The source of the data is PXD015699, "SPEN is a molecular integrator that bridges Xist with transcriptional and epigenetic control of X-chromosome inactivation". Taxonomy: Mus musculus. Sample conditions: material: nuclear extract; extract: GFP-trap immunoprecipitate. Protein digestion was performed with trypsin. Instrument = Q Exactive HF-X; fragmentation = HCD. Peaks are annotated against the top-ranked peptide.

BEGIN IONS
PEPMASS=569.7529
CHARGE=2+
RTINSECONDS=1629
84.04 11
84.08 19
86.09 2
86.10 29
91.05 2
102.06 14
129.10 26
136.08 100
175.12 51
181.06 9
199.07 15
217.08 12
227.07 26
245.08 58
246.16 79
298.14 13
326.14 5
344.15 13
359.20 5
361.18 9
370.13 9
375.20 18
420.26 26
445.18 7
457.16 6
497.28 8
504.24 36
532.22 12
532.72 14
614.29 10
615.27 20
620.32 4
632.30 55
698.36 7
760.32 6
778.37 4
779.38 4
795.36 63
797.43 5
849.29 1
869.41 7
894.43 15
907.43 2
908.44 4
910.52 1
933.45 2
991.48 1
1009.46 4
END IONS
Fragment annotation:
* 175.12 = y(1) +R
* 246.16 = y(2) +A
* 375.20 = y(3) +E
* 504.24 = y(4) +E
* 632.30 = y(5) +Q
* 795.36 = y(6) +Y
* 894.43 = y(7) +V
* 1009.46 = y(8) +D
* 245.08 = b(2) +ED
* 344.15 = b(3) +V
* 614.29 = y(5)-H2O
* 615.27 = y(5)-NH3
* 227.07 = b(2)-H2O
* 326.14 = b(3)-H2O
* 102.06 = a(1)
* 217.08 = a(2)
* 84.04 = imm. E-H2O
* 136.08 = imm. Y
Candidate: EDVYQEEAR 99%
PTMs: none | Calculated mass: 1137.4938 Da | Bonds covered: 8 of 8 | From protein: Zinc finger CCCH domain-containing protein 13 (Zc3h13, E9Q784) | Position in protein: 580-588 | Protein's organism: Mus musculus | Order not shown by the fragments: none